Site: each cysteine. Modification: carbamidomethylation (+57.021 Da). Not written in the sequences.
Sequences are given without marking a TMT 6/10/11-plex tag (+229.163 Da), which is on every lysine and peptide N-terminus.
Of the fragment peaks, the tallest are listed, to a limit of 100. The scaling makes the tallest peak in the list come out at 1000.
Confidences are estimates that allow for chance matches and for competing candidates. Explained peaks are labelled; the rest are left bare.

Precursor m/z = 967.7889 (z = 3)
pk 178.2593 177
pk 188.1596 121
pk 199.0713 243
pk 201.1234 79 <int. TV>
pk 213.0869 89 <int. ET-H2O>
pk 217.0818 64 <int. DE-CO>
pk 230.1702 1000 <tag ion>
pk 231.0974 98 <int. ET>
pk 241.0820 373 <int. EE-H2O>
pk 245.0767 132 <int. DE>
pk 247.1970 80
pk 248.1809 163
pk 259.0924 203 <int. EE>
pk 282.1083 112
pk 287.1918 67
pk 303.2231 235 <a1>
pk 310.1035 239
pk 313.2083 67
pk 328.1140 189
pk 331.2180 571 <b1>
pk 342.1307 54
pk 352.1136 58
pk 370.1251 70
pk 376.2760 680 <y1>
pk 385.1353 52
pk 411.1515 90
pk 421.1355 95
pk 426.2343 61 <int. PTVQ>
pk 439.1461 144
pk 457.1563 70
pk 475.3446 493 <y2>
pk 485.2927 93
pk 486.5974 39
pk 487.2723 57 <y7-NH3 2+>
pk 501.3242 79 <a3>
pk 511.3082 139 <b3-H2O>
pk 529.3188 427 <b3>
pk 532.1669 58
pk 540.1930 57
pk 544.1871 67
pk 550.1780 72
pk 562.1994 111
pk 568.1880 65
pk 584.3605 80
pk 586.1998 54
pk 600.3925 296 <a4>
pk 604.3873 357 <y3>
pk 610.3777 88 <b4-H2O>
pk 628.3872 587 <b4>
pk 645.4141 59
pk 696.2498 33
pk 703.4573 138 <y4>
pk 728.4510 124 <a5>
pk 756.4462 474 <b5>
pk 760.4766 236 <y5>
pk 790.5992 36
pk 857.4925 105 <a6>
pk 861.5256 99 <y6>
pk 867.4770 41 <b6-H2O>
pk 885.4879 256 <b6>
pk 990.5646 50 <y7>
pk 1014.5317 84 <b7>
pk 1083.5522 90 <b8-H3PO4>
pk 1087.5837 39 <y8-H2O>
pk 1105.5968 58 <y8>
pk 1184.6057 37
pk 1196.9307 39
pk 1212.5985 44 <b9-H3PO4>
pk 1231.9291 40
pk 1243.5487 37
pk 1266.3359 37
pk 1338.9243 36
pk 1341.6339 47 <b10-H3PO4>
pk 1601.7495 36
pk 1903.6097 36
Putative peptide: TPTVQEES(ph)EEEEVDETGVEVK (prob. 0.99)
Molecular formula: C113[13C]8H196N25[15N]2O52P
Precursor error: -0.7 ppm
Bonds covered: 14 of 20
Observed mass: 2900.345 Da
Termini: one end was not made by the enzyme

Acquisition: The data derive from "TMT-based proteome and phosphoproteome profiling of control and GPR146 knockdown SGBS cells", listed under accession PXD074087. Derived from Homo sapiens. Sample conditions: strain: SGBS; material: preadipocyte cells; extract: TiO2-enriched phosphopeptides; multiplexed conditions: control and GPR146 knockdown, 3 replicates each. Proteolysis was carried out with trypsin. Peptides were fragmented with HCD and the spectra were recorded on Orbitrap Fusion Lumos.